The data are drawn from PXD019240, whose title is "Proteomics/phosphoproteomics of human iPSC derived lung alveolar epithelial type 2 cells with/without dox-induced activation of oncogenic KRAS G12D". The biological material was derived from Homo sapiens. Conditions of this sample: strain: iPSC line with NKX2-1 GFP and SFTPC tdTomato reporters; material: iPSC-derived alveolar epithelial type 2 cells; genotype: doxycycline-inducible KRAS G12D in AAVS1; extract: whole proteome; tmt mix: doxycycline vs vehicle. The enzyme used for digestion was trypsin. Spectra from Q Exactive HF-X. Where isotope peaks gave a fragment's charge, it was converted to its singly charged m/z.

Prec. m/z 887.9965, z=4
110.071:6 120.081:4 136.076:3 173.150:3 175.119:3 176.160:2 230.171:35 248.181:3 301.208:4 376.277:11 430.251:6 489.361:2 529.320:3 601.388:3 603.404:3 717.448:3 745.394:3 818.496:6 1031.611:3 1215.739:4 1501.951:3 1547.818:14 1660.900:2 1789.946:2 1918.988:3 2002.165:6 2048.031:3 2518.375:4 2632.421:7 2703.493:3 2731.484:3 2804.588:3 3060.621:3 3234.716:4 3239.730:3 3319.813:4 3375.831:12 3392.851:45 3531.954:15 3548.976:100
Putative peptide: [+229.1629]-AEVSELK[+229.1629]C[+57.0215]GDLEEELK[+229.1629]NVTNNLK[+229.1629]
Conf.: 0.99
PTMs: a TMT 6/10/11-plex tag on the N-terminus, a TMT 6/10/11-plex tag on K7, carbamidomethylation on C8, a TMT 6/10/11-plex tag on K16 and a TMT 6/10/11-plex tag on K23; Mass error: -0.3 ppm; Share of listed intensity explained: 68%; Backbone bonds with an ion: 17 of 22; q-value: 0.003; Stretches of unproven order: S4-E5, L6-K7, C8-D10, L15-K16
Fragment matches:
m/z 376.277: y1 +K[+229.1629]
m/z 489.361: y2 +L
m/z 603.404: y3 +N
m/z 717.448: y4 +N
m/z 818.496: y5 +T
m/z 1031.611: y7 +NV
m/z 1501.951: y9 +LK[+229.1629]
m/z 2002.165: y13
m/z 2804.588: y18
m/z 301.208: b1 +[+229.1629]-A
m/z 430.251: b2 +E
m/z 529.320: b3 +V
m/z 745.394: b5 +SE
m/z 1215.739: b7 +LK[+229.1629]
m/z 1547.818: b10 +C[+57.0215]GD
m/z 1660.900: b11 +L
m/z 1789.946: b12 +E
m/z 1918.988: b13 +E
m/z 2048.031: b14 +E
m/z 2518.375: b16 +LK[+229.1629]
m/z 2632.421: b17 +N
m/z 2731.484: b18 +V
m/z 3060.621: b21 +TNN
m/z 2703.493: a18
m/z 3548.976: precursor
m/z 230.171: intact tag